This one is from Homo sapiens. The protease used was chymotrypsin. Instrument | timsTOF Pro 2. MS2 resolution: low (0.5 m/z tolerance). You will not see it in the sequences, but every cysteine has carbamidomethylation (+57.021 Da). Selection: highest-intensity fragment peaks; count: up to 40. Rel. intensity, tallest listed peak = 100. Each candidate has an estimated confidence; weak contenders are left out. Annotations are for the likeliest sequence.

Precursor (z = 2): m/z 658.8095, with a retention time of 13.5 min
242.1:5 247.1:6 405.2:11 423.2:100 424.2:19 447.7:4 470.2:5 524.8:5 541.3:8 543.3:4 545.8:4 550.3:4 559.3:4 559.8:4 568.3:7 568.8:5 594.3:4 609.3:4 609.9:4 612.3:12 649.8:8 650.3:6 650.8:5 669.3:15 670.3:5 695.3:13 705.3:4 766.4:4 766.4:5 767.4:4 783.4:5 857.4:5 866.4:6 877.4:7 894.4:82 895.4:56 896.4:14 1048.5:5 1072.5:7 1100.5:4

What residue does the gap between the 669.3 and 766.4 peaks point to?
The residue matching the gap of 97.1 is proline (P), residue mass 97.1.

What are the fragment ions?
m/z 423.2: y4
m/z 894.4: b9
m/z 895.4: b9 isotope
m/z 424.2: y4 isotope
m/z 669.3: b7
m/z 612.3: b6
m/z 405.2: y4-H2O
m/z 649.8: precursor-H2O 2+
m/z 541.3: b5
m/z 877.4: b9-NH3
m/z 866.4: a9
m/z 1048.5: b11
m/z 766.4: b8
m/z 670.3: b7 isotope
m/z 705.3: y7
m/z 594.3: b6-H2O
m/z 1100.5: y11-NH3

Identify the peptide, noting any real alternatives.
1. KAPEDAGPQPGSY - 99%

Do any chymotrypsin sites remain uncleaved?
It has none.

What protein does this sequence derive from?
Heme-binding protein 2 (HEBP2, Q9Y5Z4), residues 26 to 38.

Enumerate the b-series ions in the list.
b5, b6, b7, b8, b9 and b11.